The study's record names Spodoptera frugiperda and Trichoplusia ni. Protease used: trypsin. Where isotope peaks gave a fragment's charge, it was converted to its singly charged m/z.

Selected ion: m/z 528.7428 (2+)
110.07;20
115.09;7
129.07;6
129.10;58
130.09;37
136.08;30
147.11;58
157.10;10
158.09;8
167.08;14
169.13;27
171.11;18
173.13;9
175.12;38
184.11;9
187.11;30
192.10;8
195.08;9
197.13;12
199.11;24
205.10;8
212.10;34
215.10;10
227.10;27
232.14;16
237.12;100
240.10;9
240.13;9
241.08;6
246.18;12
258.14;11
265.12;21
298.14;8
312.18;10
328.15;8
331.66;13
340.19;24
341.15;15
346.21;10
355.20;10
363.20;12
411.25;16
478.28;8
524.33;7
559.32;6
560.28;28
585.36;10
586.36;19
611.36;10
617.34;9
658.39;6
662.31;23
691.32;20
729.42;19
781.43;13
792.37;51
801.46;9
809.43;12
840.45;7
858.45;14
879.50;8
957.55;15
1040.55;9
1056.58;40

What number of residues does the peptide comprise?
It contains 9 residues.

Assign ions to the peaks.
175.12 y1 +R, 232.14 y2 +G, 560.28 y5 +AQE, 691.32 y6 +M, 792.37 y7 +T, 265.12 b2 +TY, 158.09 y1-NH3, 237.12 a2, 136.08 immonium Y

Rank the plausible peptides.
TYTMAQEGR
Confidence: confident, 99%

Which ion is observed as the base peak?
It is a2 at m/z 237.12: the first 2 residues (TY), charge 1+, minus CO.

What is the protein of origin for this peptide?
Phosphatidylinositol 4-phosphate 3-kinase C2 domain-containing subunit alpha isoform X1 (LOC118263246, A0A9R0EFQ0, Spodoptera frugiperda), residues 1553 to 1561 (shared; other genes: 2).